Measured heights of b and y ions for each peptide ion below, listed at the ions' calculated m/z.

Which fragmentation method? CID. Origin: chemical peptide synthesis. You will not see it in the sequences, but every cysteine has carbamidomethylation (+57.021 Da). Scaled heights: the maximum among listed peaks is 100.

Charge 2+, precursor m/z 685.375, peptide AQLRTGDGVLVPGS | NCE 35
200.1030(1) = b2,
260.1241(38) = y3,
313.1870(1) = b3,
359.1925(4) = y4,
400.2065(1) = b8²⁺,
449.7407(1) = b9²⁺,
469.2881(1) = b4,
472.2766(1) = y5,
506.2827(7) = b10²⁺,
529.2855(1) = y11²⁺,
555.8170(15) = b11²⁺,
570.3358(1) = b5,
571.3450(1) = y6,
585.8275(1) = y12²⁺,
604.3433(3) = b12²⁺,
627.3573(1) = b6,
628.3665(1) = y7,
632.8541(4) = b13²⁺,
742.3842(1) = b7,
743.3934(1) = y8,
799.4057(1) = b8,
800.4149(1) = y9,
898.4741(6) = b9,
901.4625(1) = y10,
1011.5582(9) = b10,
1057.5636(1) = y11,
1110.6266(100) = b11,
1170.6477(1) = y12,
1207.6793(1) = b12

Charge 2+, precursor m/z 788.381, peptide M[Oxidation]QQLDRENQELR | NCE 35
276.1013(7) = b2,
288.2030(64) = y2,
394.6896(2) = b6²⁺,
404.1598(4) = b3,
417.2456(5) = y3,
459.2109(1) = b7²⁺,
472.7491(100) = y7²⁺,
517.2439(8) = b4,
530.2625(3) = y8²⁺,
545.3042(12) = y4,
580.2617(6) = b9²⁺,
632.2708(48) = b5,
650.8339(19) = y10²⁺,
659.3471(47) = y5,
701.3250(13) = b11²⁺,
714.8631(11) = y11²⁺,
917.4146(21) = b7,
944.4908(71) = y7,
1031.4575(11) = b8,
1159.5160(5) = b9,
1172.6018(4) = y9,
1288.5586(81) = b10,
1401.6427(19) = b11

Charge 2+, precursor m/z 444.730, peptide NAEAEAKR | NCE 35
175.1190(11) = y1,
186.0873(34) = b2,
252.1505(1) = y4²⁺,
287.6690(6) = y5²⁺,
303.2139(6) = y2,
315.1299(31) = b3,
352.1903(33) = y6²⁺,
357.6745(1) = b7²⁺,
374.2510(26) = y3,
386.1670(7) = b4,
387.7089(49) = y7²⁺,
503.2936(32) = y4,
515.2096(6) = b5,
574.3307(100) = y5,
586.2467(4) = b6,
703.3734(82) = y6,
714.3417(2) = b7,
774.4105(3) = y7